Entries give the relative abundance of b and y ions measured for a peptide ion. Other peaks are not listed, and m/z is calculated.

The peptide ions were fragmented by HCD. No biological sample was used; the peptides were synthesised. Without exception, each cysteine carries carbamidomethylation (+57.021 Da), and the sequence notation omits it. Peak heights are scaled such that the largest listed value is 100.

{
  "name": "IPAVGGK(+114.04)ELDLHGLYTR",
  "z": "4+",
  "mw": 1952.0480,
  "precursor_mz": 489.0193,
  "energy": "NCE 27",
  "peaks": [[175.119, 2, "y1+"], [211.144, 4, "b2+"], [276.167, 1, "y2+"], [282.181, 1, "b3+"], [369.219, 1, "b7++"], [373.701, 9, "y6++"], [381.250, 1, "b4+"], [430.243, 23, "y7++"], [439.230, 5, "y3+"], [448.914, 1, "b12+++"], [467.921, 1, "b13+++"], [486.928, 2, "y11+++"], [487.756, 7, "y8++"], [505.935, 2, "y12+++"], [524.943, 8, "y13+++"], [544.298, 17, "y9++"], [547.796, 2, "b10++"], [552.314, 3, "y4+"], [557.965, 9, "y14+++"], [581.644, 11, "y15+++"], [608.820, 20, "y10++"], [609.336, 31, "y5+"], [613.995, 100, "y16+++"], [701.378, 1, "b13++"], [729.889, 4, "y11++"], [746.394, 6, "y6+"], [758.399, 8, "y12++"], [786.910, 25, "y13++"], [836.444, 13, "y14++"], [859.478, 2, "y7+"], [866.473, 1, "b8+"], [871.963, 5, "y15++"], [974.505, 2, "y8+"], [1094.584, 1, "b10+"], [1216.632, 1, "y10+"]]
}

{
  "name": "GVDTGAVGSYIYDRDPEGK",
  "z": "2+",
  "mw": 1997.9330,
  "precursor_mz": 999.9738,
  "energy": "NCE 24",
  "peaks": [[147.113, 2, "y1+"], [204.134, 21, "y2+"], [373.172, 3, "b4+"], [430.230, 100, "y4+"], [501.230, 13, "b6+"], [545.257, 6, "y5+"], [600.299, 23, "b7+"], [657.320, 2, "b8+"], [700.328, 3, "y12++"], [701.358, 26, "y6+"], [744.352, 3, "b9+"], [749.862, 11, "y13++"], [785.381, 7, "y14++"], [813.892, 5, "y15++"], [816.385, 6, "y7+"], [864.415, 77, "y16++"], [898.410, 6, "b17++"], [907.416, 2, "b10+"], [921.929, 19, "y17++"], [926.921, 6, "b18++"], [979.448, 18, "y8+"], [1020.500, 7, "b11+"], [1092.532, 10, "y9+"], [1183.563, 2, "b12+"], [1255.595, 6, "y10+"], [1298.590, 13, "b13+"], [1342.627, 8, "y11+"], [1399.649, 29, "y12+"], [1498.717, 6, "y13+"], [1569.718, 53, "b15+"], [1795.813, 3, "b17+"]]
}

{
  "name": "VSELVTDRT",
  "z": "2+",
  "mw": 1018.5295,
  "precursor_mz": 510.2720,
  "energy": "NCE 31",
  "peaks": [[187.108, 32, "b2+"], [276.167, 16, "y2+"], [316.150, 25, "b3+"], [391.194, 14, "y3+"], [429.234, 19, "b4+"], [492.241, 95, "y4+"], [591.310, 100, "y5+"], [704.394, 74, "y6+"], [833.436, 57, "y7+"], [920.468, 79, "y8+"]]
}

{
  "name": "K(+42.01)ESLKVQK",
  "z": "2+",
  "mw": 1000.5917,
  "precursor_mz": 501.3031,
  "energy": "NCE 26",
  "peaks": [[147.113, 39, "y1+"], [275.171, 17, "y2+"], [300.155, 47, "b2+"], [374.240, 19, "y3+"], [387.187, 12, "b3+"], [428.250, 4, "b7++"], [500.271, 9, "b4+"], [502.335, 11, "y4+"], [615.419, 9, "y5+"], [628.366, 6, "b5+"], [702.451, 100, "y6+"], [727.435, 23, "b6+"], [831.493, 22, "y7+"], [855.493, 37, "b7+"]]
}

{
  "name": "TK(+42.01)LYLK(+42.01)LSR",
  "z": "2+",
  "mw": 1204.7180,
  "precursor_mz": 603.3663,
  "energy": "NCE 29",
  "peaks": [[175.119, 4, "y1+"], [262.151, 7, "y2+"], [272.160, 61, "b2+"], [375.235, 8, "y3+"], [385.245, 26, "b3+"], [545.341, 15, "y4+"], [548.308, 4, "b4+"], [552.842, 7, "y8++"], [658.425, 24, "y5+"], [661.392, 2, "b5+"], [821.488, 64, "y6+"], [831.497, 1, "b6+"], [934.572, 100, "y7+"], [1104.678, 2, "y8+"]]
}

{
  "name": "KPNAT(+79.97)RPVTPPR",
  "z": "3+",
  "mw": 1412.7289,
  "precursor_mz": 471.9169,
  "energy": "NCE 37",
  "peaks": [[175.119, 57, "y1+"], [226.155, 11, "b2+"], [272.172, 7, "y2+"], [369.224, 30, "y3+"], [411.751, 13, "y7++"], [470.272, 25, "y4+"], [569.341, 8, "y5+"], [643.324, 13, "y11++"], [666.393, 100, "y6+"]]
}

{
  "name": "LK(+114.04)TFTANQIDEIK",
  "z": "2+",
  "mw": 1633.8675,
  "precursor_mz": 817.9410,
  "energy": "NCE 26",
  "peaks": [[147.113, 6, "y1+"], [260.197, 7, "y2+"], [356.229, 36, "b2+"], [389.239, 5, "y3+"], [457.277, 16, "b3+"], [504.266, 9, "y4+"], [604.345, 6, "b4+"], [617.350, 5, "y5+"], [623.825, 1, "b10++"], [688.346, 4, "b11++"], [705.393, 7, "b5+"], [745.409, 4, "y6+"], [761.399, 27, "y12++"], [776.430, 6, "b6+"], [859.452, 13, "y7+"], [890.473, 3, "b7+"], [930.489, 18, "y8+"], [1018.532, 4, "b8+"], [1031.537, 24, "y9+"], [1131.616, 6, "b9+"], [1178.605, 33, "y10+"], [1246.643, 4, "b10+"], [1279.653, 100, "y11+"], [1375.685, 5, "b11+"], [1488.769, 4, "b12+"]]
}

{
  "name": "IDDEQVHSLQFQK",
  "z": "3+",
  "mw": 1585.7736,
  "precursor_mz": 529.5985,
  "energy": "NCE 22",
  "peaks": [[229.118, 14, "b2+"], [344.145, 1, "b3+"], [444.240, 1, "y7++"], [493.775, 1, "y8++"], [557.804, 2, "y9++"], [622.325, 5, "y10++"], [679.839, 61, "y11++"], [737.352, 100, "y12++"], [750.414, 2, "y6+"], [887.473, 2, "y7+"]]
}

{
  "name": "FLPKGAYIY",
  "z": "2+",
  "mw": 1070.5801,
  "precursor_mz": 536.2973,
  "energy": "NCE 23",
  "peaks": [[182.081, 54, "y1+"], [261.160, 30, "b2+"], [295.165, 7, "y2+"], [389.218, 2, "b7++"], [406.221, 31, "y7++"], [445.760, 3, "b8++"], [614.366, 2, "b6+"], [777.429, 41, "b7+"], [811.435, 100, "y7+"], [890.513, 40, "b8+"]]
}

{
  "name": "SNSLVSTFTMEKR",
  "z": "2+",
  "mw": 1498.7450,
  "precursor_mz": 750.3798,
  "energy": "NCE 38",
  "peaks": [[175.119, 35, "y1+"], [202.082, 49, "b2+"], [289.114, 50, "b3+"], [303.214, 26, "y2+"], [402.198, 6, "b4+"], [432.257, 4, "y3+"], [500.250, 1, "y8++"], [563.297, 7, "y4+"], [664.345, 13, "y5+"], [811.413, 22, "y6+"], [912.461, 23, "y7+"], [999.493, 100, "y8+"], [1098.561, 52, "y9+"], [1211.645, 8, "y10+"], [1298.677, 9, "y11+"]]
}

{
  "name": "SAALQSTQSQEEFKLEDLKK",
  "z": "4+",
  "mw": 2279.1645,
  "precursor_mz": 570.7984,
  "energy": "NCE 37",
  "peaks": [[147.113, 41, "y1+"], [159.076, 100, "b2+"], [230.114, 99, "b3+"], [275.208, 29, "y2+"], [343.198, 29, "b4+"], [388.292, 37, "y3+"], [437.274, 6, "y7++"], [471.256, 18, "b5+"], [503.319, 15, "y4+"], [510.808, 9, "y8++"], [558.288, 6, "b6+"], [575.329, 2, "y9++"], [632.361, 21, "y5+"], [639.851, 15, "y10++"], [703.880, 6, "y11++"], [745.445, 33, "y6+"], [747.396, 53, "y12++"], [811.425, 10, "y13++"], [861.949, 8, "y14++"], [873.540, 17, "y7+"], [905.465, 9, "y15++"], [969.494, 3, "y16++"], [1020.609, 15, "y8+"], [1149.651, 13, "y9+"], [1278.694, 11, "y10+"], [1493.785, 3, "y12+"]]
}

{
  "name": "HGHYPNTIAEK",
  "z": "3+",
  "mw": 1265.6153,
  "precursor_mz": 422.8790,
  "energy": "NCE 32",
  "peaks": [[147.113, 51, "y1+"], [166.577, 9, "b3++"], [195.088, 50, "b2+"], [248.109, 9, "b4++"], [276.155, 24, "y2+"], [296.635, 6, "b5++"], [332.147, 100, "b3+"], [347.193, 57, "y3+"], [353.656, 33, "b6++"], [386.714, 34, "y7++"], [404.180, 47, "b7++"], [460.277, 24, "y4+"], [460.722, 5, "b8++"], [495.210, 81, "b4+"], [561.324, 32, "y5+"], [565.285, 1, "y10++"], [675.367, 38, "y6+"], [706.306, 8, "b6+"], [772.420, 30, "y7+"], [807.353, 13, "b7+"], [920.437, 1, "b8+"], [935.483, 2, "y8+"], [991.474, 2, "b9+"]]
}

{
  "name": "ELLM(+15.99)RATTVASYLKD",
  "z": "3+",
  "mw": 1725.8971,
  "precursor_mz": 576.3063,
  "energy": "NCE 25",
  "peaks": [[134.045, 10, "y1+"], [243.134, 12, "b2+"], [262.140, 20, "y2+"], [313.163, 4, "y5++"], [348.682, 13, "y6++"], [365.699, 3, "b6++"], [375.224, 14, "y3+"], [398.216, 18, "y7++"], [416.223, 6, "b7++"], [448.740, 55, "y8++"], [466.747, 9, "b8++"], [499.264, 2, "y9++"], [516.281, 6, "b9++"], [538.287, 17, "y4+"], [551.800, 4, "b10++"], [595.316, 2, "b11++"], [612.833, 11, "y11++"], [625.319, 61, "y5+"], [686.350, 25, "y12++"], [696.356, 100, "y6+"], [730.392, 2, "b6+"], [742.893, 66, "y13++"], [795.425, 32, "y7+"], [797.437, 2, "b14++"], [799.435, 3, "y14++"], [831.439, 5, "b7+"], [896.472, 40, "y8+"], [932.487, 9, "b8+"], [997.520, 7, "y9+"], [1031.555, 3, "b9+"]]
}